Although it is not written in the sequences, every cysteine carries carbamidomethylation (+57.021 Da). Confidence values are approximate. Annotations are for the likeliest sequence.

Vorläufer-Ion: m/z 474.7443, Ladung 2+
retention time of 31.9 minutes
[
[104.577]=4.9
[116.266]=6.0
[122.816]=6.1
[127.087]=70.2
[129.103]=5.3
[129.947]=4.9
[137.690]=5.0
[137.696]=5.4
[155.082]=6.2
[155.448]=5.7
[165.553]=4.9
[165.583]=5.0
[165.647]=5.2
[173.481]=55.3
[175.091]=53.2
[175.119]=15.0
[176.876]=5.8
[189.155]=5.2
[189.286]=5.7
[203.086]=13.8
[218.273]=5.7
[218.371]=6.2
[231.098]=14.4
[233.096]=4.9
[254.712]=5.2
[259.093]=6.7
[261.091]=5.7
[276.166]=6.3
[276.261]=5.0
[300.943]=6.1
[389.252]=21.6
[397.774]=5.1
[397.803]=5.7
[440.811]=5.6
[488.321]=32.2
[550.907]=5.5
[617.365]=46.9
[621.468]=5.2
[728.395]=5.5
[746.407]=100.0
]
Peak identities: y1 = 175.119, y2 = 276.166, y3 = 389.252, y4 = 488.321, y5 = 617.365, y6 = 746.407, b2 = 203.086, y6-H2O = 728.395, a2 = 175.091, EE-CO internal = 231.098, ME-CO internal = 233.096, EE internal = 259.093, ME internal = 261.091
Call: AMEEVITR
Confidence: 99%
Molecular formula: C39H69N11O14S | Precursor mass error: -0.6 ppm | Explained intensity: 55% | Bonds covered: 6 of 7 | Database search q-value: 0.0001 | Source protein: GTPase Der (der, Q725L9) | Protein positions: 411-418 | Organism: Nitratidesulfovibrio vulgaris | Observed mass: 947.474 Da | Stretches of unproven order: A1-M2

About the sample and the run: Organism(s): Nitratidesulfovibrio vulgaris str. Hildenborough. The sample: strain: Hildenborough DSM 644; material: whole cell pellet; treatment: no sulfamethoxazole; dose: 0 µM; medium: hydrogen, acetate, sulfate; time: day 31, late stationary phase; extract: tryptic digest of crude extract. Proteolysis was carried out with trypsin. The instrument in this experiment was Orbitrap Fusion; ions were fragmented by HCD.